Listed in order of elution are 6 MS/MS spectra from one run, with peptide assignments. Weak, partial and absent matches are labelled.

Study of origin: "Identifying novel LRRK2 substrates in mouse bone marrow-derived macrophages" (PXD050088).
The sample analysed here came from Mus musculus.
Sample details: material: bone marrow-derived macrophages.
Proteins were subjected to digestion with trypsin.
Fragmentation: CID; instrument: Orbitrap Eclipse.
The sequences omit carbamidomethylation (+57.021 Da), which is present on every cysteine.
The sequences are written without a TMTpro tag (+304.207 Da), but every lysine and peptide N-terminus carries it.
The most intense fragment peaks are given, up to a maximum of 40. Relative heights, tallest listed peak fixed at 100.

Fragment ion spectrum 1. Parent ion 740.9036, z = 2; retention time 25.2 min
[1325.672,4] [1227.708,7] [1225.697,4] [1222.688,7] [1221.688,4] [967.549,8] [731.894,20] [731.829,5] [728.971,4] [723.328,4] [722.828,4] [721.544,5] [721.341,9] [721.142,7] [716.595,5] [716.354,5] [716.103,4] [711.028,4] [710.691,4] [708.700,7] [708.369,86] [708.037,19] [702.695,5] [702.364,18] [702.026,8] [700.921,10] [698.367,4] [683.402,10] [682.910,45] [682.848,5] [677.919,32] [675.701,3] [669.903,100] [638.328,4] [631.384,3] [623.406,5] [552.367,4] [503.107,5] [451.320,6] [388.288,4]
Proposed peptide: RTS(ph)EATK
How sure: 55%
Alternative assignments: RT(ph)SEATK - 35%
Annotated peaks, taking the likeliest candidate:
451.320: y1
552.367: y2
623.406: y3
631.384: b3-H3PO4
731.894: precursor-H2O(2+)

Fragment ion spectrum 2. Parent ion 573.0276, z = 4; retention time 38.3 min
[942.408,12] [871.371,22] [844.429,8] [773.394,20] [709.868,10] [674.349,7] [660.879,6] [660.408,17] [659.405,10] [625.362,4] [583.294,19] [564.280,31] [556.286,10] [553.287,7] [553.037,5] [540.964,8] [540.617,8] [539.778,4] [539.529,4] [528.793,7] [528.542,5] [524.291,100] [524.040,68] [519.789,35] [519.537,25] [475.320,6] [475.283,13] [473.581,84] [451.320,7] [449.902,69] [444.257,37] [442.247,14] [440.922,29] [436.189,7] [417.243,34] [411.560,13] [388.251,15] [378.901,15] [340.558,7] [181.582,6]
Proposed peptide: RKGS(ph)DDAPYS(ph)PTAR
How sure: 90%
Annotated peaks:
411.560: b5(3+)
436.189: y7(2+)
444.257: y4
449.902: b6(3+)
473.581: b7(3+)
625.362: b6-H3PO4(2+)
660.879: b7-H3PO4(2+)
674.349: b6(2+)
709.868: b7(2+)
773.394: y7-H3PO4
844.429: y8-H3PO4
871.371: y7
942.408: y8

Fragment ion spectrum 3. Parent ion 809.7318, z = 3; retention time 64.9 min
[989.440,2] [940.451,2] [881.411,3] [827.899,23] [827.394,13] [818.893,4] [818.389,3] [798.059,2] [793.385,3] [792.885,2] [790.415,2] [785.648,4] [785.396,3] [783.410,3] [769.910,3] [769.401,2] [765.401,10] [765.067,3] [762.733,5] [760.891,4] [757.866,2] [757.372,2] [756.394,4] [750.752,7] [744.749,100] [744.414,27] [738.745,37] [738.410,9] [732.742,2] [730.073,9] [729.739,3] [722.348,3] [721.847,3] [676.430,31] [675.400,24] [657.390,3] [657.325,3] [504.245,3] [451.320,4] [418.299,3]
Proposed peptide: LSTS(ph)PATRDEAAS(ph)PGAK
How sure: 80%
Alternative assignments: LS(ph)TSPATRDEAAS(ph)PGAK - 10%
Annotated peaks, taking the likeliest candidate:
418.299: b1
451.320: y1
657.325: b9(2+)
675.400: b4-H3PO4
676.430: y4
721.847: b10(2+)
722.348: b10(2+) 13C
757.372: b11(2+)
792.885: b12(2+)
793.385: b12(2+) 13C
827.394: b13-H3PO4(2+)
827.899: b13-H3PO4(2+) 13C

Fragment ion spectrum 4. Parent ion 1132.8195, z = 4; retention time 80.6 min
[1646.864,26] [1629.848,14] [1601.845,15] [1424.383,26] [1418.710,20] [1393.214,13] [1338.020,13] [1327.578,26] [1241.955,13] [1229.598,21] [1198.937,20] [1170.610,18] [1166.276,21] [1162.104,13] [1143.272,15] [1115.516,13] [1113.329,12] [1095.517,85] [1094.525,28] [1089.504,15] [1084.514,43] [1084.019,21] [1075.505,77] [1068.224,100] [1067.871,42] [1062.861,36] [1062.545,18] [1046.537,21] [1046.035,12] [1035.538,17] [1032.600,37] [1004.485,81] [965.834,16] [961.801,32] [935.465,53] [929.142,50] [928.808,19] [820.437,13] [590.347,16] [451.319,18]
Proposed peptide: DAVTEDS(ph)PQPPLPSVRDEPVRPDQETQQPQVQEK
How sure: 90%
Annotated peaks:
451.319: y1
590.347: b3
820.437: b5
935.465: b6
1004.485: b7-H3PO4
1032.600: y6
1046.035: b17-H3PO4(2+)
1046.537: b17-H3PO4(2+) 13C
1162.104: y17-NH3(2+)
1170.610: y17(2+)
1229.598: b9-H3PO4
1327.578: b9
1629.848: y11-NH3
1646.864: y11

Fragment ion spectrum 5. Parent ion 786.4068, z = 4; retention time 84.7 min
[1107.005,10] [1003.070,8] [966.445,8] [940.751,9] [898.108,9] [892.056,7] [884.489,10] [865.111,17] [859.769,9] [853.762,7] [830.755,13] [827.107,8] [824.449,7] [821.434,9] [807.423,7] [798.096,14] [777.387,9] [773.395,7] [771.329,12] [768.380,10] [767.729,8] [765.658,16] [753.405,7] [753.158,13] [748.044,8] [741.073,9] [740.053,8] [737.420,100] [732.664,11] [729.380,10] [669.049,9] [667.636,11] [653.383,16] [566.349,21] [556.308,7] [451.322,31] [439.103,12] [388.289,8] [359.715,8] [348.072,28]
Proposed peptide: RKLEEALS(ph)TEGAEDTGNSDK
How sure: 60%
Alternative assignments: RKLEEALST(ph)EGAEDTGNSDK - 25%
Annotated peaks, taking the likeliest candidate:
451.322: y1
566.349: y2
653.383: y3
740.053: b14(3+)
807.423: y5-NH3
824.449: y5
830.755: b17(3+)
859.769: b18(3+)
898.108: b19(3+)
1003.070: b13-H3PO4(2+)

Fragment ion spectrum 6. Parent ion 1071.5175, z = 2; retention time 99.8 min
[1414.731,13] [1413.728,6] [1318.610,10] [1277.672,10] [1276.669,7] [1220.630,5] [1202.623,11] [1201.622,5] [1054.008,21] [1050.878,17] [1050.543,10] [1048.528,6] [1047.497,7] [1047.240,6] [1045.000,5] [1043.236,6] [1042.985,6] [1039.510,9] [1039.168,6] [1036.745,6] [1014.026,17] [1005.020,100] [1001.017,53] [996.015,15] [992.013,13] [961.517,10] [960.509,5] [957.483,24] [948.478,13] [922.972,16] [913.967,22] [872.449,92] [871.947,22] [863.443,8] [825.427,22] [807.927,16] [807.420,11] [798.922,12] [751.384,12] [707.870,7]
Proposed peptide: SATSSSPGSPLHSLET(ph)SL
How sure: 65%
Alternative assignments: SATSSSPGSPIHS(ph)LETSL - 10%; SATSSSPGSPIHSLETS(ph)L - 10%
Annotated peaks, taking the likeliest candidate:
807.420: b14(2+)
807.927: b14(2+) 13C
825.427: b6
871.947: b15(2+)
1048.528: b9-H2O
1276.669: b11
1277.672: b11 13C
1413.728: b12